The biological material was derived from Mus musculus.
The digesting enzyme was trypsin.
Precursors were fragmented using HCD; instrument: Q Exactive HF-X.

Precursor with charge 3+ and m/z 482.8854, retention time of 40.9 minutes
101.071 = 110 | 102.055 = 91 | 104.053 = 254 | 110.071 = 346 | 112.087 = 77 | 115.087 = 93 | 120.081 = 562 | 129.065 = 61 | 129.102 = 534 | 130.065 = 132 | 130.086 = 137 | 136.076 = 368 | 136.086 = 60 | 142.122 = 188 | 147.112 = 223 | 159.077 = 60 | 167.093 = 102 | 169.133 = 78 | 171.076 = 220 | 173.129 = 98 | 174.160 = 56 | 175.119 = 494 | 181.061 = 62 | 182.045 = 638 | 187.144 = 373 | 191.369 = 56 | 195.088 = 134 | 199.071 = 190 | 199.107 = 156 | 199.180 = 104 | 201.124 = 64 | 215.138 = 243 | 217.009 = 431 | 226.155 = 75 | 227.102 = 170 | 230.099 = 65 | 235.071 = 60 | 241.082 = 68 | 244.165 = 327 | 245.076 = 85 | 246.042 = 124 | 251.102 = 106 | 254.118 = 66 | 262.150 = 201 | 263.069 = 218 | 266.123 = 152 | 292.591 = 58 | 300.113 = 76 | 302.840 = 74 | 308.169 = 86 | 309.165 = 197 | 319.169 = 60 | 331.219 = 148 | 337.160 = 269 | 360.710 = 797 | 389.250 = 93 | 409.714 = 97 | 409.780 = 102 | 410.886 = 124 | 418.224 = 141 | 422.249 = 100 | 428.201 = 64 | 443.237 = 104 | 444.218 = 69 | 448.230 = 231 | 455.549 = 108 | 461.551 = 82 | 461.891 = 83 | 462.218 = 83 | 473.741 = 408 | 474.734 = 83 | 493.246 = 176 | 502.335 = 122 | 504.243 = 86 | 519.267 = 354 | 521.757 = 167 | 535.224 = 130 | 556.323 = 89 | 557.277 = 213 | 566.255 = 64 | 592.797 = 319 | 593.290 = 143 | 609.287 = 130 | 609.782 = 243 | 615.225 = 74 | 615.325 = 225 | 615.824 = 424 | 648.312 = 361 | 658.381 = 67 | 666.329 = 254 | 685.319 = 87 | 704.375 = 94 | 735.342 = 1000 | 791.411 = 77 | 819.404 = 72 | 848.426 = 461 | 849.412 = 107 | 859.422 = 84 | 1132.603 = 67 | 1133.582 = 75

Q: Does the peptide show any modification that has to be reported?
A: Yes. Mods: oxidation on M2.

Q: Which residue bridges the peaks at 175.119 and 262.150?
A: A residue mass of 87.032, that of serine (S), matches the observed gap of 87.031.

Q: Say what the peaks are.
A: 175.119 [y1], 262.150 [y2], 448.230 [y3], 519.267 [y4], 648.312 [y5], 735.342 [y6], 848.426 [y7], 493.246 [y8++], 521.757 [y9++], 557.277 [y10++], 592.797 [y11++], 263.069 [b2], 300.113 [b6++], 199.071 [b2-CH4SO], 535.224 [b6-CH4SO], 235.071 [a2], 461.551 [parent-CH4SO+++], 266.123 [internal-AGH], 308.169 [internal-GHL], 337.160 [internal-AAGH], 102.055 [imm E], 104.053 [imm M], 110.071 [imm H], 112.087 [imm R-NH3]

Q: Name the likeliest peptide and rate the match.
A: {"DM(+15.99)AAGHLSEAWSR": "99%"}

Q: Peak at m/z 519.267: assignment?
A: It is y4 at m/z 519.267: the last 4 residues (AWSR), charge 1+.

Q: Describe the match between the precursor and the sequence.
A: -1.0 ppm, based on a calculated m/z of 482.8859.

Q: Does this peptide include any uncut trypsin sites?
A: None.